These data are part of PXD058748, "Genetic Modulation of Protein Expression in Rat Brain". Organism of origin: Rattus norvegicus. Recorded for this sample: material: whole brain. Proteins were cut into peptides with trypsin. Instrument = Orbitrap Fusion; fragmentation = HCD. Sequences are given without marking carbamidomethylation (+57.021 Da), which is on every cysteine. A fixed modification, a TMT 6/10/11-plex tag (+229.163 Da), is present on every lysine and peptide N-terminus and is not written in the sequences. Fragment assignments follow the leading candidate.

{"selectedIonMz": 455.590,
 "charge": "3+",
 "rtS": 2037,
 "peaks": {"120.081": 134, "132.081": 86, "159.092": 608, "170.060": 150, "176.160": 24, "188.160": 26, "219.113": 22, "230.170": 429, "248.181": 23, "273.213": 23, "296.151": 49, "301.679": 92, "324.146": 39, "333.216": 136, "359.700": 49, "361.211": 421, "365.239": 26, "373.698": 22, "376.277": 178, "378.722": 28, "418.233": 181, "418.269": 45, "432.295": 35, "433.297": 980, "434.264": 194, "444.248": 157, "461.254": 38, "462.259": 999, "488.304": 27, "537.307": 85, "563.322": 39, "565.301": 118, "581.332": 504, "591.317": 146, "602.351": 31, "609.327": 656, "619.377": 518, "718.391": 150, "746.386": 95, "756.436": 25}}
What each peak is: 120.081 is imm. F, 159.092 is imm. W, 230.170 is whole tag, 296.151 is HW-CO internal, 301.679 is y3-NH3 2+, 324.146 is HW internal, 333.216 is a1, 361.211 is b1, 373.698 is b4 2+, 376.277 is y1, 378.722 is y4 2+, 433.297 is y2, 434.264 is a2, 444.248 is b2-H2O, 462.259 is b2, 581.332 is a3, 591.317 is b3-H2O, 602.351 is y3-NH3, 609.327 is b3, 619.377 is y3, 718.391 is a4, 746.386 is b4, 756.436 is y4
Best candidate: MTFHWGK, 0.99
Elemental formula: C59[13C]8H99N13[15N]2O13S | Calculated monoisotopic mass: 1363.7477 Da | Matched intensity: 87% | Bonds covered: 6 of 6 | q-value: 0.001 | Protein match: Receptor-type tyrosine-protein phosphatase zeta (Ptprz1, Q62656) | Location: 126-132 | Protein's organism: Rattus norvegicus | Observed mass: 1363.748 Da | Order not fixed by the main ion series: none